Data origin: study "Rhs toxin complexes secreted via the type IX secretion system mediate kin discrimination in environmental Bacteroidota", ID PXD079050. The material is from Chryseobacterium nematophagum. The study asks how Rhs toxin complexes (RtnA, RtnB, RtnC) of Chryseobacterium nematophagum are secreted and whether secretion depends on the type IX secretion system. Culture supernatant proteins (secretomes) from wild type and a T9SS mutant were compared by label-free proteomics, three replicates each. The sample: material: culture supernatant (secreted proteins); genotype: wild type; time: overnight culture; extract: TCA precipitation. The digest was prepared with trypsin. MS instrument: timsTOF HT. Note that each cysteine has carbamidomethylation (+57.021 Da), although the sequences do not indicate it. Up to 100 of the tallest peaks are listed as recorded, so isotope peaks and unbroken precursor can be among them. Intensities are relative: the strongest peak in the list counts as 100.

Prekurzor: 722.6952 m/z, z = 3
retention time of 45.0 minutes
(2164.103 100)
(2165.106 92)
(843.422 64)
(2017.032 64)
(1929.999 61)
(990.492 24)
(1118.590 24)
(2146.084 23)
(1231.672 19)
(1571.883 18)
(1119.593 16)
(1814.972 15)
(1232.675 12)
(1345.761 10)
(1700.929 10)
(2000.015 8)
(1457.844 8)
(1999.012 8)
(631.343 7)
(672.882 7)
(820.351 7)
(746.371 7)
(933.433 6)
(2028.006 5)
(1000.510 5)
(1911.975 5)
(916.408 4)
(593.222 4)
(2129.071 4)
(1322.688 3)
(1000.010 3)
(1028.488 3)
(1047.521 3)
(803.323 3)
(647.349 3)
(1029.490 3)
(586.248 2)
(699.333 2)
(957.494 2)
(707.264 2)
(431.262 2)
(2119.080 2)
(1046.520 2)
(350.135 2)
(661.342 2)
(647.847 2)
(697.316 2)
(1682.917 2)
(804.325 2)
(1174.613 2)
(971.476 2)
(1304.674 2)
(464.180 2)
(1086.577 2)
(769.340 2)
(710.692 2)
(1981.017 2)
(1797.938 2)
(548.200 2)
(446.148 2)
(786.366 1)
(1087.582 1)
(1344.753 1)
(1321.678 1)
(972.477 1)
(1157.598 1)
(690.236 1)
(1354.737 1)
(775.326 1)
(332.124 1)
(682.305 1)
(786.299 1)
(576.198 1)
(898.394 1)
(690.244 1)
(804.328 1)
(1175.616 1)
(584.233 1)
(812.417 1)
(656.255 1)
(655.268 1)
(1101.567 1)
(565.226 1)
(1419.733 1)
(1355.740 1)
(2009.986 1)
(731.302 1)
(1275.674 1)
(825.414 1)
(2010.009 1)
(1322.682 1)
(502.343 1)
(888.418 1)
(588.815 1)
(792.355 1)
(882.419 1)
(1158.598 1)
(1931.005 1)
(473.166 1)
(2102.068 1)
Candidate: FSDNEN(+0.98)LIIKFPDAEGNIK with an M+1 precursor
Match confidence: likely, 80%
Not ruled out: FSDN(+0.98)ENLIIKFPDAEGNIK with an M+1 precursor (long shot, 5%)
Measured neutral mass: 2165.064 Da (M+1 peak)
Peak annotations (top candidate): b(3)-18 332.12, b(3) 350.14, y(4) 431.26, b(4) 464.18, internal-IIKF 502.34, a(5) 565.23, b(5)-17 576.20, internal-PDAEGN 584.23, b(5) 593.22, y(6) 631.34, y(12)^2 672.88, b(6)-18 690.24, y(7) 746.37, b(7)-18 803.32, b(7)-18 isotope 804.33, b(7)-18 isotope 804.33, y(8)-18 825.41, y(8) 843.42, b(8)-18 916.41, y(9) 990.49, y(18)-18^2 1000.51, y(10)-17 1101.57, y(10) 1118.59, y(10) isotope 1119.59, b(10)-18 1157.60, b(10)-18 isotope 1158.60, y(11) 1231.67, y(11) isotope 1232.68, y(12) 1344.75, y(12) isotope 1345.76, y(13) 1457.84, y(16)-18 1797.94